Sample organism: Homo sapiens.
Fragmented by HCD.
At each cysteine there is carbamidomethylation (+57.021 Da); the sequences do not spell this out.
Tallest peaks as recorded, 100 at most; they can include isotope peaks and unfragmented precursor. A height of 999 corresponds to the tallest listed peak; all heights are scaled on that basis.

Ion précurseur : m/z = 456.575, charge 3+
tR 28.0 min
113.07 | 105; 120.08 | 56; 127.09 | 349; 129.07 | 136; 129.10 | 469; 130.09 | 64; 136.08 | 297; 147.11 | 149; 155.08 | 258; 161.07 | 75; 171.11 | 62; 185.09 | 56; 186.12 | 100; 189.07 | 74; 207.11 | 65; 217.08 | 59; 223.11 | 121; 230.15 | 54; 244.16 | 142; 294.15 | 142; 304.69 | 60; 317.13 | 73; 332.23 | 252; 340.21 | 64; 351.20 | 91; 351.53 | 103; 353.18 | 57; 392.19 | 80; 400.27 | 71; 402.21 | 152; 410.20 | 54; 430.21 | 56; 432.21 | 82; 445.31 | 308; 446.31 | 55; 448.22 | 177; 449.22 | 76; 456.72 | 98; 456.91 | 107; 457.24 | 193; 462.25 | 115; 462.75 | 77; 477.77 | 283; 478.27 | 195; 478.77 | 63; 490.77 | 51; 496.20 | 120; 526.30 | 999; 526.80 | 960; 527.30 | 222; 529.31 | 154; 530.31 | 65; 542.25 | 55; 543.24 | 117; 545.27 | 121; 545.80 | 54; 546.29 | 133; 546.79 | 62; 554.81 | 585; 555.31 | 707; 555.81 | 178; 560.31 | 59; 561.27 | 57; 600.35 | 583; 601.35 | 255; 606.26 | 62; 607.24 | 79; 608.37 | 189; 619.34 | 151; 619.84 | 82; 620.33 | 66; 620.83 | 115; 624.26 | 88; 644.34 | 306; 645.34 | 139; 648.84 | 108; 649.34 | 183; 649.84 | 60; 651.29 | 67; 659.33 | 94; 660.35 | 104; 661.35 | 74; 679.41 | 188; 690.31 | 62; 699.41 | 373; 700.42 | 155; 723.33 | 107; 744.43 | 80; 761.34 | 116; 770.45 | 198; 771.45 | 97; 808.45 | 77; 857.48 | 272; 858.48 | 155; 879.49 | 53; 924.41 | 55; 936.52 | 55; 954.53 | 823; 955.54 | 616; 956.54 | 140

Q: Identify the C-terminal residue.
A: Residue: lysine (K).

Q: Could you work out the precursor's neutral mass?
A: The value is 1366.703 Da, the product of (m/z − 1.00728) and 3.

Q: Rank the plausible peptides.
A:
1. AGMGPPSAVAERPK, probability 99%

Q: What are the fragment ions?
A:
127.09: int(GP-CO)
129.07: b2
129.10: y1-H2O
130.09: y1-NH3
147.11: y1
155.08: int(GP)
161.07: int(GM-CO)
171.11: int(AV)
185.09: int(PS)
189.07: int(GM)
244.16: y2
317.13: b4
353.18: int(PPSA)
400.27: y3
477.77: y9++
478.27: y9++ isotope
478.77: y9++ 2nd isotope
526.30: y10++
526.80: y10++ isotope
527.30: y10++ 2nd isotope
529.31: y4
530.31: y4 isotope
545.80: y11-H2O++
546.29: y11-NH3++
554.81: y11++
555.31: y11++ isotope
555.81: y11++ 2nd isotope
600.35: y5
601.35: y5 isotope
620.33: y12++
648.84: y13++
651.29: b8-H2O
699.41: y6
700.42: y6 isotope
770.45: y7
771.45: y7 isotope
857.48: y8
858.48: y8 isotope
936.52: y9-H2O
954.53: y9
955.54: y9 isotope
956.54: y9 2nd isotope

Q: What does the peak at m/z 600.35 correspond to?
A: The ion y5 gives the peak at m/z 600.35; it corresponds to the last 5 residues (AERPK), charge 1+.

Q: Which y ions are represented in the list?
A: y1, y2, y3, y4, y5, y6, y7, y8, y9, y10, y11, y12 and y13.

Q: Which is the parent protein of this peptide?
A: E3 ubiquitin-protein ligase Jade-2 (JADE2, Q9NQC1), residues 727 to 740.

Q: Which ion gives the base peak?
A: m/z 526.30 is identified as y10++, representing the last 10 residues (PPSAVAERPK), charge 2+.